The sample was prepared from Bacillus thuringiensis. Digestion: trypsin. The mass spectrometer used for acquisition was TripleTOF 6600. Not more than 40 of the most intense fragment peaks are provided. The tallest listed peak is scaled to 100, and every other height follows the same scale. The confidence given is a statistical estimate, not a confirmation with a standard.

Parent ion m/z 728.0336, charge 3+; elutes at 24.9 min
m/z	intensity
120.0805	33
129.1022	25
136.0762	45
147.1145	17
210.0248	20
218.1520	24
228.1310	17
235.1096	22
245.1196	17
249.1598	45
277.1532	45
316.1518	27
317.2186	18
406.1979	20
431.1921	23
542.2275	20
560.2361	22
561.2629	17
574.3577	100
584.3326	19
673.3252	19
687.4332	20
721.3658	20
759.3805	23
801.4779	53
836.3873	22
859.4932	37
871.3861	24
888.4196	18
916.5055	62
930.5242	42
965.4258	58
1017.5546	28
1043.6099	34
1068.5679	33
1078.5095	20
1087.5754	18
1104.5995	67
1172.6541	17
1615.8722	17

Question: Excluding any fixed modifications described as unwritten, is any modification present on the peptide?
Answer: No modification to report.

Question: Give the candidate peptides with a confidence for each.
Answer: YIEPFADELSTDNLGSLVAK [confident, 99%]

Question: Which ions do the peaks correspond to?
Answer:
  120.0805 Imm-F
  129.1022 y1-H2O
  136.0762 Imm-Y
  147.1145 y1
  218.1520 y2
  249.1598 a2
  277.1532 b2
  317.2186 y3
  406.1979 b3
  431.1921 internal-PFAD
  560.2361 internal-PFADE
  574.3577 y6
  687.4332 y7
  721.3658 b6
  801.4779 y8
  836.3873 b7
  916.5055 y9
  965.4258 b8
  1017.5546 y10
  1078.5095 b9
  1087.5754 y11-NH3
  1104.5995 y11
Probably co-isolated: AVLELAGVQDILSK/2 at m/z 728.42, with y8 859.4932, y9 930.5242, y10 1043.6099, y11 1172.6541